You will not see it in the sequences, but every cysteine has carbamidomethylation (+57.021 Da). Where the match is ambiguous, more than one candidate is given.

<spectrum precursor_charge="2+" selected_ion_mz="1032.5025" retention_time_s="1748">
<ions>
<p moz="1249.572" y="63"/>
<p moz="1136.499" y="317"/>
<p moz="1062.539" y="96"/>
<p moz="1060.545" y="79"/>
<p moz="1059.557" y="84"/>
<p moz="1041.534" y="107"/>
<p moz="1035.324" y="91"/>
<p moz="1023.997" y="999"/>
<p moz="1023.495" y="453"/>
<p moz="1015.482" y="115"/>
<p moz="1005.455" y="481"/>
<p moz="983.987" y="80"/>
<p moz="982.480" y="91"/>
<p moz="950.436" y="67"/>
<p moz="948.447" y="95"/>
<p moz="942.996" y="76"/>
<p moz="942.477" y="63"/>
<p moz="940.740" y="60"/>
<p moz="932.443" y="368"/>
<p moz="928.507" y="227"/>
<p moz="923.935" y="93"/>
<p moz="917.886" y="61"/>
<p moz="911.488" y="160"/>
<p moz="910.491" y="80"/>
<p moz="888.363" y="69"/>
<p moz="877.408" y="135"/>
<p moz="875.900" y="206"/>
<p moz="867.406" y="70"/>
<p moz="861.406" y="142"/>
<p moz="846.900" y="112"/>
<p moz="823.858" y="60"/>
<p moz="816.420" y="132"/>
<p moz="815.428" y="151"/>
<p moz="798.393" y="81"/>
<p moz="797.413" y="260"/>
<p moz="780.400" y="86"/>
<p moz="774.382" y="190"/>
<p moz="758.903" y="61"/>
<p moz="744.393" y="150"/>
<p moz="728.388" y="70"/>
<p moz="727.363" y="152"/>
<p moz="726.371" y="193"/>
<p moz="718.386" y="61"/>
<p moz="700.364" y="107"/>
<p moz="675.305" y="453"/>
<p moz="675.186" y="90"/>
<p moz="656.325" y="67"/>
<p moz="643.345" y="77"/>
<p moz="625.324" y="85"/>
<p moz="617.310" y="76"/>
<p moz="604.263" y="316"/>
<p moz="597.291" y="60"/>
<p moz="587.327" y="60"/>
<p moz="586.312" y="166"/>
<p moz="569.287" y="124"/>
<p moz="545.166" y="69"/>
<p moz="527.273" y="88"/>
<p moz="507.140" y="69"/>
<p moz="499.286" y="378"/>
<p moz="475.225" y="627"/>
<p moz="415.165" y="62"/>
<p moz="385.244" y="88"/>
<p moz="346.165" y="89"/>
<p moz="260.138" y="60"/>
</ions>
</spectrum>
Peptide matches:
1. TVLANSGTAIMGSSVAEGENR | confident
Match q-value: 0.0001
Protein match: Cell division protein FtsZ (ftsZ, A0AAC9CZI9)
Residues: 223-243
Fragment matches:
  1023.997 prec-NH3(2+)
  475.225 y4
  1005.455 y10
  675.305 y6
  1023.495 prec-H2O(2+)
  499.286 b5
  932.443 y19(2+)
  1136.499 y11
  604.263 y5
  797.413 b9-H2O
  928.507 b10
  875.900 y18(2+)
  726.371 b8-H2O
  774.382 y7
  586.312 b6
  911.488 b10-NH3
  727.363 b8-NH3
  815.428 b9
  744.393 b8
  861.406 y8
  569.287 b6-NH3
  1041.534 b11-H2O
  948.447 y9
  923.935 y19-NH3(2+)
  385.244 b4
  625.324 b7-H2O
  1059.557 b11
  798.393 b9-NH3
  910.491 b10-H2O
  643.345 b7
  867.406 y18-NH3(2+)
  1249.572 y12

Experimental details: The sample derives from Flavobacterium sp. F52. Recorded for this sample: material: whole cells; medium: minimal A medium with glucose. The digest was prepared with trypsin. The experiment used Orbitrap Fusion as its mass spectrometer.